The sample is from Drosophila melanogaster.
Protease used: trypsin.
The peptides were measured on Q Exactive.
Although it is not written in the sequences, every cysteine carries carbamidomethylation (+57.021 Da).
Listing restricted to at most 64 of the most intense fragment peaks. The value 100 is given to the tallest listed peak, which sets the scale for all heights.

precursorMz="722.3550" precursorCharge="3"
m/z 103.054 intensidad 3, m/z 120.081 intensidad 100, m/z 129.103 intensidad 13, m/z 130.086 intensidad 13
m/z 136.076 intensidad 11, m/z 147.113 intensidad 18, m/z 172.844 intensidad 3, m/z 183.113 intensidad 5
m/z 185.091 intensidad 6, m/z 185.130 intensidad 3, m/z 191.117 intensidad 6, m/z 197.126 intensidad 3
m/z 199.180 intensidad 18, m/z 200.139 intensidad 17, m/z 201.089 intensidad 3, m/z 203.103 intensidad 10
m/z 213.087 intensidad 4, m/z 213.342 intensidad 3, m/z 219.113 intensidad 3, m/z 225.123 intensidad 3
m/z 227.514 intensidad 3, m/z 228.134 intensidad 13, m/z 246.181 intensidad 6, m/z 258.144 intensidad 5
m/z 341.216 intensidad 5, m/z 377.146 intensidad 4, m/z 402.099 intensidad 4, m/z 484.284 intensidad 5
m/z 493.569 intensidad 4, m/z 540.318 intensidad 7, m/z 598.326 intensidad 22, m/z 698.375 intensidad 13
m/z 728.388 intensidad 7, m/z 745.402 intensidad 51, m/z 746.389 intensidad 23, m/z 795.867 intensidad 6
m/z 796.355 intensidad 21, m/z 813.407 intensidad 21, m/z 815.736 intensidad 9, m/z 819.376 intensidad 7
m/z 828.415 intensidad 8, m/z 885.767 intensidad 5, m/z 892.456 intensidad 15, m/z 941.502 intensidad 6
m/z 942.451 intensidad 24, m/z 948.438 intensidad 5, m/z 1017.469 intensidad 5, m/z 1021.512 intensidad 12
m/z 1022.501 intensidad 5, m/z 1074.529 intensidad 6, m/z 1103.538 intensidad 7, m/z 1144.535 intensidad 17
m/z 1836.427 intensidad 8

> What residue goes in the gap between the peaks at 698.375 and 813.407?
Difference 115.032, in line with aspartate (D) (residue mass 115.027).

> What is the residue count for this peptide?
18 residues.

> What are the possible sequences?
LRVDNFFETTEDGTFFVK, 99%

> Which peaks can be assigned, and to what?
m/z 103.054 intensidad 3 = ?, m/z 120.081 intensidad 100 = immonium F, m/z 129.103 intensidad 13 = y1-H2O, m/z 130.086 intensidad 13 = y1-NH3
m/z 136.076 intensidad 11 = ?, m/z 147.113 intensidad 18 = y1, m/z 172.844 intensidad 3 = ?, m/z 183.113 intensidad 5 = ?
m/z 185.091 intensidad 6 = int TT-H2O, m/z 185.130 intensidad 3 = b3 2+, m/z 191.117 intensidad 6 = ?, m/z 197.126 intensidad 3 = y3 2+
m/z 199.180 intensidad 18 = ?, m/z 200.139 intensidad 17 = ?, m/z 201.089 intensidad 3 = ?, m/z 203.103 intensidad 10 = int TT
m/z 213.087 intensidad 4 = ?, m/z 213.342 intensidad 3 = ?, m/z 219.113 intensidad 3 = ?, m/z 225.123 intensidad 3 = ?
m/z 227.514 intensidad 3 = ?, m/z 228.134 intensidad 13 = ?, m/z 246.181 intensidad 6 = y2, m/z 258.144 intensidad 5 = ?
m/z 341.216 intensidad 5 = ?, m/z 377.146 intensidad 4 = int DNF, m/z 402.099 intensidad 4 = ?, m/z 484.284 intensidad 5 = b4
m/z 493.569 intensidad 4 = ?, m/z 540.318 intensidad 7 = y4, m/z 598.326 intensidad 22 = b5, m/z 698.375 intensidad 13 = y6
m/z 728.388 intensidad 7 = ?, m/z 745.402 intensidad 51 = b6, m/z 746.389 intensidad 23 = ?, m/z 795.867 intensidad 6 = ?
m/z 796.355 intensidad 21 = ?, m/z 813.407 intensidad 21 = y7, m/z 815.736 intensidad 9 = ?, m/z 819.376 intensidad 7 = ?
m/z 828.415 intensidad 8 = ?, m/z 885.767 intensidad 5 = ?, m/z 892.456 intensidad 15 = b7, m/z 941.502 intensidad 6 = ?
m/z 942.451 intensidad 24 = y8, m/z 948.438 intensidad 5 = y16 2+, m/z 1017.469 intensidad 5 = y17-H2O 2+, m/z 1021.512 intensidad 12 = b8
m/z 1022.501 intensidad 5 = ?, m/z 1074.529 intensidad 6 = ?, m/z 1103.538 intensidad 7 = ?, m/z 1144.535 intensidad 17 = y10
m/z 1836.427 intensidad 8 = ?